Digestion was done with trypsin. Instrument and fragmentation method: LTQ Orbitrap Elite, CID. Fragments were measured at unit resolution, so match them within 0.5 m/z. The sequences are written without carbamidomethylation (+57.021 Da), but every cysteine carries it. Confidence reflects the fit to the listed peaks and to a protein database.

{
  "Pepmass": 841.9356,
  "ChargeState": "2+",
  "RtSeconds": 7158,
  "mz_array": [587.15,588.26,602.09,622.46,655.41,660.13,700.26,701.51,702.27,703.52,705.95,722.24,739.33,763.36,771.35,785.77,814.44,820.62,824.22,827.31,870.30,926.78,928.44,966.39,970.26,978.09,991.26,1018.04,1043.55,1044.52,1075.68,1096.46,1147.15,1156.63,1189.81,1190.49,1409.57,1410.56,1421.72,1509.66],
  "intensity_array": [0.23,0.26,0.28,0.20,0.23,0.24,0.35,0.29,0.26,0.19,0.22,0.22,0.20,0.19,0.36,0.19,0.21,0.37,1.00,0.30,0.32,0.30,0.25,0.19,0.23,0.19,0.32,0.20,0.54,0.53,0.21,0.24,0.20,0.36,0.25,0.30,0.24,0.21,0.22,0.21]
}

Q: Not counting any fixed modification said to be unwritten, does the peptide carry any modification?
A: No, none.

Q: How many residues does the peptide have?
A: Residues: 14.

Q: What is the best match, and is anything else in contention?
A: DFTYIDDLIEAIVR
Confidence: confident, 99%
Also possible: -

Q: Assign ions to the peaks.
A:
587.15,y5
700.26,y6
870.30,b7
928.44,y8
1043.55,y9
1096.46,b9
1156.63,y10
1409.57,b12
1410.56,b12 isotope

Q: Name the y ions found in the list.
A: y5, y6, y8, y9 and y10.

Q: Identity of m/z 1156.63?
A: That's y10 at m/z 1156.63, in other words the last 10 residues (IDDLIEAIVR), charge 1+.